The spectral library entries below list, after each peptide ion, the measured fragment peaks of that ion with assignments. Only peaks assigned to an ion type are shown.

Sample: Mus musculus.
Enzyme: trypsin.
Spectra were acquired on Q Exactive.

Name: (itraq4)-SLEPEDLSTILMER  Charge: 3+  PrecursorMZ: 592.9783
102.055 10 immonium E
145.108 24 intact tag
175.119 59 y1
287.134 8 y2-NH3
342.129 22 int(PED)
345.225 12 b2
435.202 26 y3
446.273 10 a3
474.268 100 b3
548.286 58 y4
661.369 28 y5
700.362 8 b5
762.416 27 y6
815.390 69 b6
849.450 37 y7
Probability: 0.99

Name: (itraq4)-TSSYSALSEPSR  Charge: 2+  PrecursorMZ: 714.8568
136.076 12 immonium Y
145.108 38 intact tag
158.092 8 y1-NH3
175.119 100 y1
218.161 29 a1
245.124 9 y2-NH3
246.156 15 b1
342.176 36 y3-NH3
359.203 54 y3
402.211 13 b3-H2O
420.221 9 b3
565.273 8 b4-H2O
575.280 13 y5
652.303 10 b5-H2O
688.361 8 y6
723.342 12 b6-H2O
741.353 9 b6
759.400 16 y7
846.432 23 y8
1009.493 14 y9
1096.527 16 y10
1165.541 7 y11-H2O
1183.557 34 y11
Probability: 0.99

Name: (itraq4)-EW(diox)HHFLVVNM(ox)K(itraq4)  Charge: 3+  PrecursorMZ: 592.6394
110.071 88 immonium H
120.081 19 immonium F
145.108 43 intact tag
246.157 10 a1
247.130 13 int(HH-CO)
257.139 8 int(HF-CO)
274.151 19 b1
275.125 21 int(HH)
285.134 10 int(HF)
291.215 100 y1
374.252 20 y2-CH4SO
374.667 8 b4-H2O 2+
383.673 33 b4 2+
422.193 6 int(HHF)
457.207 22 b5 2+
474.210 14 b2-H2O
488.295 29 y3-CH4SO
492.221 78 b2
513.749 8 b6 2+
535.277 6 int(HHFL)
552.294 10 y3
587.365 31 y4-CH4SO
611.269 9 b3-H2O
629.280 37 b3
651.362 10 y4
686.432 16 y5-CH4SO
799.518 15 y6-CH4SO
946.584 10 y7-CH4SO
Probability: 0.90

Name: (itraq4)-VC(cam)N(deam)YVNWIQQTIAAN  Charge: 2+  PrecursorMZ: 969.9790
101.071 9 immonium Q
133.061 18 y1
136.076 10 immonium Y
145.108 12 intact tag
159.092 68 immonium W
187.071 5 y2-NH3
187.144 8 int(TI-CO)
204.098 9 y2
215.138 6 int(TI)
242.150 12 int(IQ)
244.180 8 b1
257.124 8 y3-H2O
301.129 5 int(NW)
404.207 19 b2
414.212 6 int(NWI)
428.226 9 int(WIQ)
519.236 85 b3
654.306 9 a4
682.301 53 b4
781.368 39 b5
895.410 100 b6
1053.497 18 a7
1064.465 6 b7-NH3
1081.489 52 b7
1177.554 6 b8-NH3
1194.569 18 b8
1322.624 6 b9
Probability: 0.99